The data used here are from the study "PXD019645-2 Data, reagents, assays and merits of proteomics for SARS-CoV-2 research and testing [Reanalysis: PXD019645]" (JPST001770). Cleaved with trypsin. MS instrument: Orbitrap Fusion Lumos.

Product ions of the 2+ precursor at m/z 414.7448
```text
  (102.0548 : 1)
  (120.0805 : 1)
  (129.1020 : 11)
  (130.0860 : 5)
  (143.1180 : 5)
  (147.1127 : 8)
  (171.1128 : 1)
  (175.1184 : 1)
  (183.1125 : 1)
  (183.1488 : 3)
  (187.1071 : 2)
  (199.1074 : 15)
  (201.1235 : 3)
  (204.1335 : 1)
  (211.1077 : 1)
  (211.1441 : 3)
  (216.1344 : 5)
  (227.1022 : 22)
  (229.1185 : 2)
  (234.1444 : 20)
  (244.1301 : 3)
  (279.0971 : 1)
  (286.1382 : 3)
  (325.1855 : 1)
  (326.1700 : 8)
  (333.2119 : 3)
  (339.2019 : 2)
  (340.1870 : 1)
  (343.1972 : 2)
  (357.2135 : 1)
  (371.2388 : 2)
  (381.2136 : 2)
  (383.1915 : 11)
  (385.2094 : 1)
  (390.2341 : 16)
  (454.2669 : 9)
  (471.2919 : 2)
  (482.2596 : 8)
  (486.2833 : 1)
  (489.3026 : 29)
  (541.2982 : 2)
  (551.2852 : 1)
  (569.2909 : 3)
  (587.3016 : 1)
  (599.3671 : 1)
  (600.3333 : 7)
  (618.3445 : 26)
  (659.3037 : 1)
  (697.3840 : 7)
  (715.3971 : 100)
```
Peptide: IPEVGVSK
Match confidence: 0.99
PTMs: none | Chemical formula: C37H65N9O12 | Calculated monoisotopic mass: 827.4753 Da | Precursor mass error: -0.3 ppm | Bonds covered: 7 of 7 | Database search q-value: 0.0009 | Measured neutral mass: 827.475 Da | Order taken from the database: none
Annotated peaks: y(1) (147.1127) | y(2) (234.1444) | y(3) (333.2119) | y(4) (390.2341) | y(5) (489.3026) | y(6) (618.3445) | y(7) (715.3971) | b(2) (211.1441) | b(3) (340.1870) | y(1)-H2O (129.1020) | y(1)-NH3 (130.0860) | y(2)-H2O (216.1344) | y(4)-NH3 2+ (187.1071) | y(5)-H2O (471.2919) | y(6)-H2O (600.3333) | y(7)-H2O (697.3840) | a(2) (183.1488) | internal PE-CO (199.1074) | internal EV-CO (201.1235) | internal EV-H2O (211.1077) | internal PE (227.1022) | internal EV (229.1185) | internal GVS (244.1301) | internal EVG (286.1382) | internal PEV (326.1700) | internal VGVS (343.1972) | internal PEVG (383.1915) | internal EVGV (385.2094) | internal PEVGV (482.2596) | internal PEVGVS (569.2909) | imm E (102.0548)